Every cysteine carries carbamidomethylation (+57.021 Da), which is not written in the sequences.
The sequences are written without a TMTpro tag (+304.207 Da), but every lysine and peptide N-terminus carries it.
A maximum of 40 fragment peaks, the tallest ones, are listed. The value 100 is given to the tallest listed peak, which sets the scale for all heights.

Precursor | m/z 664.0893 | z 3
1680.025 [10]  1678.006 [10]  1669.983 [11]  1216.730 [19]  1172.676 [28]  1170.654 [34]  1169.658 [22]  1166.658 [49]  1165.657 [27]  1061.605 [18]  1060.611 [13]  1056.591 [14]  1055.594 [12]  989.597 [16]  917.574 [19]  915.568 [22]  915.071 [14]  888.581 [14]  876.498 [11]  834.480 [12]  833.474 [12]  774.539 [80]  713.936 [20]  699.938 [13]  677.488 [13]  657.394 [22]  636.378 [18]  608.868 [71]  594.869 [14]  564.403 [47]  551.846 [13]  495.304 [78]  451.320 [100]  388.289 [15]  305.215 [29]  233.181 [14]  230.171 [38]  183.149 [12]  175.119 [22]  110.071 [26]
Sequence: KHDLNPLIK, 0.99
Modifications: only the fixed ones
Theoretical neutral mass: 1989.2557 Da
Precursor error: -4.8 ppm
Protein: Cation-independent mannose-6-phosphate receptor (IGF2R, P11717)
Location: 183-191
Species: Homo sapiens
Measured neutral mass: 1989.246 Da
Fragment ions:
1680.025 [10](?)  1678.006 [10](?)  1669.983 [11](?)  1216.730 [19](b5)  1172.676 [28](?)  1170.654 [34](?)  1169.658 [22](?)  1166.658 [49](?)  1165.657 [27](?)  1061.605 [18](?)  1060.611 [13](?)  1056.591 [14](?)  1055.594 [12](?)  989.597 [16](b3)  917.574 [19](?)  915.568 [22](?)  915.071 [14](?)  888.581 [14](y5)  876.498 [11](?)  834.480 [12](?)  833.474 [12](?)  774.539 [80](y4)  713.936 [20](b7++)  699.938 [13](?)  677.488 [13](y3)  657.394 [22](b6++)  636.378 [18](?)  608.868 [71](b5++)  594.869 [14](?)  564.403 [47](y2)  551.846 [13](b4++)  495.304 [78](b3++)  451.320 [100](y1)  388.289 [15](?)  305.215 [29](cleaved tag)  233.181 [14](?)  230.171 [38](?)  183.149 [12](?)  175.119 [22](?)  110.071 [26](imm(H))

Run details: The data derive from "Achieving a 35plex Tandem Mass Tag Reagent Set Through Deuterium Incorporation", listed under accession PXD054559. Species of origin: Homo sapiens. Conditions of this sample: material: cells. Proteolysis: trypsin. The fragmentation method was HCD.